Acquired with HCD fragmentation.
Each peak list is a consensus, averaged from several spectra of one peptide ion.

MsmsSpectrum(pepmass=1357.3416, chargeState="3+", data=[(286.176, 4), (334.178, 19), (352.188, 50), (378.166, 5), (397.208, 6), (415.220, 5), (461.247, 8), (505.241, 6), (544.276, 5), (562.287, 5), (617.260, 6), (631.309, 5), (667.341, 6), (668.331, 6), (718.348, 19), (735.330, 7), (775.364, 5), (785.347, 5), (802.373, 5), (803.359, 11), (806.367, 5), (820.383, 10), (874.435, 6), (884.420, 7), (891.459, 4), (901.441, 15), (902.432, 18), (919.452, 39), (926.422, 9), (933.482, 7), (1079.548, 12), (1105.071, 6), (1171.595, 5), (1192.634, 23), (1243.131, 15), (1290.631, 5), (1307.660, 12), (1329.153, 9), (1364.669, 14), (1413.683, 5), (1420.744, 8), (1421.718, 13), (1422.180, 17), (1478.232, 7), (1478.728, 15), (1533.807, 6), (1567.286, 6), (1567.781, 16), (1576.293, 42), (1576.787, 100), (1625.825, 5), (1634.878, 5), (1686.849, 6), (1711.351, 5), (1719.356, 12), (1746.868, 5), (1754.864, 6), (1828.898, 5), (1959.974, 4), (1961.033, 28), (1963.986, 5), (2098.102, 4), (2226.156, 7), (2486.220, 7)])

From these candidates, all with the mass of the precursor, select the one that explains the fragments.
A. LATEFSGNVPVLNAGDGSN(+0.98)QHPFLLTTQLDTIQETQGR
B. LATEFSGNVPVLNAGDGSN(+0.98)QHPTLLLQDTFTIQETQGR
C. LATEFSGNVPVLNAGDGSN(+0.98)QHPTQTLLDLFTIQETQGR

Result: C, LATEFSGNVPVLNAGDGSN(+0.98)QHPTQTLLDLFTIQETQGR. Number of matched b and y ions: 21 for A, 21 for B and 23 for C.

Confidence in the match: 0.99
Peak annotations: 1576.787 (y29++ isotope), 1576.293 (y29++), 919.452 (b9), 1961.033 (y17), 1192.634 (y10), 718.348 (y6), 902.432 (b9-NH3), 1567.781 (b16-H2O), 1478.728 (y27++ isotope), 1243.131 (y22++), 901.441 (b9-H2O), 1364.669 (y25++), 1079.548 (y9), 1307.660 (y11), 803.359 (b8-NH3), 820.383 (b8), 1329.153 (y24++), 1420.744 (y12), 461.247 (y4), 1478.232 (y27++), 2226.156 (y19), 397.208 (b4-H2O), 1567.286 (y29-H2O++), 1105.071 (y19-NH3++), 1754.864 (y33++), 1634.878 (y14), 1711.351 (y32++), 1290.631 (y11-NH3), 415.220 (b4), 544.276 (b5-H2O), 802.373 (b8-H2O), 1625.825 (y30++), 631.309 (b6-H2O), 562.287 (b5), 378.166 (TEF internal), 891.459 (a9), 2098.102 (y18), 286.176 (b3)